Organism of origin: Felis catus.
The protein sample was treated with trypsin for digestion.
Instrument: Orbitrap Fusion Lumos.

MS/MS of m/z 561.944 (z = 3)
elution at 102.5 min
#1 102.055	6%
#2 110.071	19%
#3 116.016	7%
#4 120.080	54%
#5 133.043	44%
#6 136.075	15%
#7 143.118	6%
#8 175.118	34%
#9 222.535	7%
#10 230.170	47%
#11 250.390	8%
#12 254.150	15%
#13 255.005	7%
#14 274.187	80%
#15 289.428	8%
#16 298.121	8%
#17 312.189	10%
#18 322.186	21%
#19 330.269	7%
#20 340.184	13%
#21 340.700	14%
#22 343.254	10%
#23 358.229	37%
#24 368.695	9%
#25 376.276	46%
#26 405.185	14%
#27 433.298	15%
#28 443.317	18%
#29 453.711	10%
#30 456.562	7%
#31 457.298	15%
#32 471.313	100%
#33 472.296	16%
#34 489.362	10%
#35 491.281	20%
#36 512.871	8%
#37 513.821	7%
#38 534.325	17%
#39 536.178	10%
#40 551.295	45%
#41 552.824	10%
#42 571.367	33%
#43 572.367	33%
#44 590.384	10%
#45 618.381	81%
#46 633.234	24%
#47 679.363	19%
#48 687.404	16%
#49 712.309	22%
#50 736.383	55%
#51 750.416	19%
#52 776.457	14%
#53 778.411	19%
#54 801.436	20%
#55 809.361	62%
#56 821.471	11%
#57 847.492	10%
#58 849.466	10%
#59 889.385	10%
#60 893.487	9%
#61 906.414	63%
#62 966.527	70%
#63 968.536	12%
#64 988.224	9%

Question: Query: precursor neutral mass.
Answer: Subtract 1.00728 from the m/z and multiply the result by 3: 1682.810 Da.

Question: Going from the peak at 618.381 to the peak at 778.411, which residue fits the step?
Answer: Gap of 160.030 observed, consistent with residue mass 160.031 for cysteine (C) with carbamidomethylation.

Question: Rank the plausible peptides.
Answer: {"[TMT6plex]-GAIFC[Carbamidomethyl]PPC[Carbamidomethyl]YDVR": "confident, 99%"}

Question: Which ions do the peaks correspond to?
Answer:
120.080  imm F
133.043  imm C(cam)
136.075  imm Y
175.118  y1
230.170  cleaved tag
274.187  y2
358.229  b2
405.185  y6++
443.317  a3
453.711  y7++
471.313  b3
536.178  int. PC[Carbamidomethyl]YD
590.384  a4
618.381  b4
633.234  int. PPC[Carbamidomethyl]YD
712.309  y5
750.416  a5
778.411  b5
809.361  y6
889.385  y7-NH3
906.414  y7

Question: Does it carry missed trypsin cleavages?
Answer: None were missed.

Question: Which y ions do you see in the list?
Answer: y1, y2, y5, y6 and y7.

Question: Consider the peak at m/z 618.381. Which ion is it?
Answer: m/z 618.381 is b4: the first 4 residues (GAIF), charge 1+.

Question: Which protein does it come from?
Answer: PDZ and LIM domain protein 7 (PDLIM7, A0ABI7Y8F4), residues 292 to 303.